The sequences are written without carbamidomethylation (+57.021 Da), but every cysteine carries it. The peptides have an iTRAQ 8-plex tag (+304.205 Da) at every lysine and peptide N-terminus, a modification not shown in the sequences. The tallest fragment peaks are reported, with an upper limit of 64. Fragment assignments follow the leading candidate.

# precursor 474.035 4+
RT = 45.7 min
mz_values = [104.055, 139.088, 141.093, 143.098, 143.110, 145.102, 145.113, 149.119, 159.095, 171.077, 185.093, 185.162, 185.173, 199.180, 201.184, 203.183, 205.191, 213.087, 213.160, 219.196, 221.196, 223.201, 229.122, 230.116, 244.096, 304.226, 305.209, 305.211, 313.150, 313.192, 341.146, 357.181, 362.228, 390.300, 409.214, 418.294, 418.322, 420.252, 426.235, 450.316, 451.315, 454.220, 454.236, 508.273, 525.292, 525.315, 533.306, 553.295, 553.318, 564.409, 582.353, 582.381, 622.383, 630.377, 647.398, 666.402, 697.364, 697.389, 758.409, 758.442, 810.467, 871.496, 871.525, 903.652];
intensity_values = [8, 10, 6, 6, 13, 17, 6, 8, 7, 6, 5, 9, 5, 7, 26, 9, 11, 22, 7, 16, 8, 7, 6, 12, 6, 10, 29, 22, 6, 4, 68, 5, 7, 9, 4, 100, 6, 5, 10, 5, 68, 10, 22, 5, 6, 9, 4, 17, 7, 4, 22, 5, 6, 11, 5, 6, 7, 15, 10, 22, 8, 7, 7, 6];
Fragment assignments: [(451.32, "y1"), (582.35, "y2"), (697.39, "y3"), (810.47, "y4"), (418.29, "b1"), (630.38, "b3"), (758.44, "b4"), (871.53, "b5"), (390.30, "a1"), (341.15, "int(PDQ)"), (553.30, "int(PDQLV)"), (104.06, "Imm-M"), (305.21, "tag ion")]
Call: IPDQLVILDMK
How sure: very high
PTMs: only the fixed ones; Formula: C72[13C]14H149N19[15N]2O23S; Monoisotopic mass: 1892.1266 Da; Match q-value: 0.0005; Taxon: Felis catus; Observed mass: 1892.111 Da

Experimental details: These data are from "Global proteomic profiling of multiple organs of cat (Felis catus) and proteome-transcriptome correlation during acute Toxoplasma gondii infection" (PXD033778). The sample comes from Felis catus. Recorded for this sample: time: 7 days post-infection. For digestion, trypsin was used. The mass spectrometer used for acquisition was TripleTOF 5600.